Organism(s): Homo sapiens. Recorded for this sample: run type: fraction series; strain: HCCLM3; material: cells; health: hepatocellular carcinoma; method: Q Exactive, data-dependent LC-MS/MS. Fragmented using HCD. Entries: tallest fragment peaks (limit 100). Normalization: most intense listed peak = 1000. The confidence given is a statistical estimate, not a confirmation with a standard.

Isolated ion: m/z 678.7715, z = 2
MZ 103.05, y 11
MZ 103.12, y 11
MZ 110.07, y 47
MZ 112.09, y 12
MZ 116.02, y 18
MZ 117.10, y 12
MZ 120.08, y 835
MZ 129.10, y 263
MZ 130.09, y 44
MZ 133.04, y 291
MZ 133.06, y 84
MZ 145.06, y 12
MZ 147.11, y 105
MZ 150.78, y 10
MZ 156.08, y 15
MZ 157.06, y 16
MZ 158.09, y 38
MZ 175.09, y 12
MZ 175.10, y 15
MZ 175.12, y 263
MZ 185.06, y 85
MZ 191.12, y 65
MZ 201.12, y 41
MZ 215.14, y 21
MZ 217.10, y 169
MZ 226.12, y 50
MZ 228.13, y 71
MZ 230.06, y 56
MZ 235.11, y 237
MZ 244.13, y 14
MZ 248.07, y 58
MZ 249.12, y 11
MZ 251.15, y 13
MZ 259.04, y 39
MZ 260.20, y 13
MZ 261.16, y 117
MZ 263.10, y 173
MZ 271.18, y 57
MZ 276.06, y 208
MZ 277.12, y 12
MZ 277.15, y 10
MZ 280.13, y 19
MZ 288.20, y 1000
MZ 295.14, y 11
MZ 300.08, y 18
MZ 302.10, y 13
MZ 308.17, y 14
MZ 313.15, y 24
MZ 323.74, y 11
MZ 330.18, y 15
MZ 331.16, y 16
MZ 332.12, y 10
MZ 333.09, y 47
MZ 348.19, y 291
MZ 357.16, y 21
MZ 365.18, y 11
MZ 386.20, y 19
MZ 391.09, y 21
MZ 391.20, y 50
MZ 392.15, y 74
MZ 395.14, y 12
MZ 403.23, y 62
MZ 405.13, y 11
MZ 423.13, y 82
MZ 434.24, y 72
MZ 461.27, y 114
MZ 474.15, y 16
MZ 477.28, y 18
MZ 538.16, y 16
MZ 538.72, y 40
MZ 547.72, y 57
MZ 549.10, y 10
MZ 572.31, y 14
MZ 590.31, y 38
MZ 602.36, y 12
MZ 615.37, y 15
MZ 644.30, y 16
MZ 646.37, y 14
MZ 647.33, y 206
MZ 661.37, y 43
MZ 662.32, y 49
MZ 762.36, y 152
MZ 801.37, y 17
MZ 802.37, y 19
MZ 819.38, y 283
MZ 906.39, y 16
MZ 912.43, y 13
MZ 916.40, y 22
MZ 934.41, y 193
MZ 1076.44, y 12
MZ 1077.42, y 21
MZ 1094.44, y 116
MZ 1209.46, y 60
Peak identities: imm. F 120.08; y3+ 348.19; imm. C(cam) 133.04; y8+ 819.38; y1-H2O+ 129.10; a2+ 235.11; int(DC(+57.02)) 276.06; y6+ 647.33; y9+ 934.41; b2+ 263.10; y7+ 762.36; y2+ 261.16; y10+ 1094.44; y4+ 461.27; y1+ 147.11; b3+ 423.13; y11+ 1209.46; int(DC(+57.02)-CO) 248.07; y10++ 547.72; int(C(+57.02)DG) 333.09; y1-NH3+ 130.09; int(LS) 201.12; y10-H2O++ 538.72; y5+ 590.31; y9-H2O+ 916.40; int(DC(+57.02)D) 391.09; y10-NH3+ 1077.42; y8-H2O+ 801.37; b4+ 538.16; y3-NH3+ 331.16; y3-H2O+ 330.18; y2-NH3+ 244.13; int(N(+0.98)GE) 302.10; a3+ 395.14; b3-H2O+ 405.13
Peptide matches:
  FDC(+57.02)DGN(+0.98)GELSNK (0.99)
Error: -1.1 ppm
Explained intensity: 59%
Bonds covered: 11 of 11
Observed mass: 1355.528 Da